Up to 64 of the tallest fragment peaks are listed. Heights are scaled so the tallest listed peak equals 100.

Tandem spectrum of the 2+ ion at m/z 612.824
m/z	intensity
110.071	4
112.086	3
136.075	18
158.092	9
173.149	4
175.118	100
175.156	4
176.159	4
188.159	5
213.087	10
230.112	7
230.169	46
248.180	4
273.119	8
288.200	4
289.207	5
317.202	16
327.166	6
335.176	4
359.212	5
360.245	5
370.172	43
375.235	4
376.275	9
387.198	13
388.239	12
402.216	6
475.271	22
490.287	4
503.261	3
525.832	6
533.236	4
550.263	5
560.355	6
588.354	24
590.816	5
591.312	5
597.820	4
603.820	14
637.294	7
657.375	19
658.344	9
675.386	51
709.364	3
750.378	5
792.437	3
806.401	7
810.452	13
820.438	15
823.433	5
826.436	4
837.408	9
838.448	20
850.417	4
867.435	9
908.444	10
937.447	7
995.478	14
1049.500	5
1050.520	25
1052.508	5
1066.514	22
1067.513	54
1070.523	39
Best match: [TMT6plex]-SASLSYPDR
Assignment confidence: 0.99
Close rivals: nothing close
Elemental formula: C50[13C]4H86N13[15N]O18
Monoisotopic mass: 1223.6349 Da
Intensity explained: 65%
Backbone bonds with an ion: 7 of 8
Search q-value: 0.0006
Measured neutral mass: 1223.633 Da
Peak assignments: 175.118 = y1 | 675.386 = b5 | 230.169 = intact tag | 370.172 = y3-17 | 1050.520 = b8 | 588.354 = b4 | 475.271 = b3 | 838.448 = b6 | 657.375 = b5-18 | 136.075 = imm(Y) | 317.202 = b1 | 820.438 = b6-18 | 603.820 = parent-18(2+) | 810.452 = a6 | 387.198 = y3 | 388.239 = b2 | 213.087 = internal PD | 908.444 = y8 | 158.092 = y1-17 | 837.408 = y7 | 273.119 = y2-17 | 637.294 = y5 | 560.355 = a4 | 289.207 = a1 | 360.245 = a2 | 750.378 = y6 | 550.263 = y4 | 533.236 = y4-17 | 112.086 = imm(R-17)

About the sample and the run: The study covers Homo sapiens and Mus musculus. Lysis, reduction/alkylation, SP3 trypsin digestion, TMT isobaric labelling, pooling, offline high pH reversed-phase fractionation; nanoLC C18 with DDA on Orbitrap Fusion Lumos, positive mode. Sample details: method: TMT isobaric labelling, high pH reversed-phase fractionation, nanoLC-MS/MS DDA; fraction: fraction 7. For digestion, trypsin was used. Frag. method: HCD.